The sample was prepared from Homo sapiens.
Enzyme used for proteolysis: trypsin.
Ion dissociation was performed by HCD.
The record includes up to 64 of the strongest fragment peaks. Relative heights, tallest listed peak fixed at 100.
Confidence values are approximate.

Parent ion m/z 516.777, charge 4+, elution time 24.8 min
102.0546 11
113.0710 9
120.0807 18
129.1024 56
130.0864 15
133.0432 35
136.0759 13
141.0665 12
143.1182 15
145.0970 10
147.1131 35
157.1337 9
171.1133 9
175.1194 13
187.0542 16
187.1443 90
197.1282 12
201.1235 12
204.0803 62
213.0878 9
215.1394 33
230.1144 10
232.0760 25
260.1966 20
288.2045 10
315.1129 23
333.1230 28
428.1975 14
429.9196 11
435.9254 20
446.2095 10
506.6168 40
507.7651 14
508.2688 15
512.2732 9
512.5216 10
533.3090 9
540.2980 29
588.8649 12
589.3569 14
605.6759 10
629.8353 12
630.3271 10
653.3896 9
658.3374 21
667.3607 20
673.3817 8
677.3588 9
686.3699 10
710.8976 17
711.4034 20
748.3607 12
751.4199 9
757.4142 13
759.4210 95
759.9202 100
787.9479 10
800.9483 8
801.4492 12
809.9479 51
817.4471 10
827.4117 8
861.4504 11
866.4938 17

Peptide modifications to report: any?
Yes - carbamidomethylation on C1.

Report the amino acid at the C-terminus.
That is lysine (K).

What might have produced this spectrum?
1) C[Carbamidomethyl]ATITPDEKRVEEFKLK	confident, 99%

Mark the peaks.
759.9202: y12 2+ 13C, 759.4210: y12 2+, 187.1443: TI-CO internal, 204.0803: a2, 129.1024: y1-H2O, 809.9479: y13 2+, 506.6168: y12 3+, 133.0432: a1, 147.1131: y1, 215.1394: TI internal, 540.2980: y13 3+, 333.1230: b3, 232.0760: b2, 315.1129: b3-H2O, 711.4034: y11 2+ 13C, 260.1966: y2, 435.9254: y10 3+, 120.0807: immonium F, 710.8976: y11 2+, 866.4938: y14 2+, 130.0864: y1-NH3, 428.1975: b4-H2O, 588.8649: y9 2+, 197.1282: TI-H2O internal, 801.4492: y13-H2O 2+ 13C, 102.0546: immonium E, 512.5216: prec-NH3 4+, 446.2095: b4, 653.3896: y10 2+, 213.0878: PD internal, 512.2732: prec-H2O 4+, 800.9483: y13-H2O 2+

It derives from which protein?
Isocitrate dehydrogenase [NADP] cytoplasmic (IDH1, O75874), residues 73 to 89.

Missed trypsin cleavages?
Yes, 3: after K9, R10 and K15.

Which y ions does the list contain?
y1, y2, y9, y10, y11, y12, y13 and y14.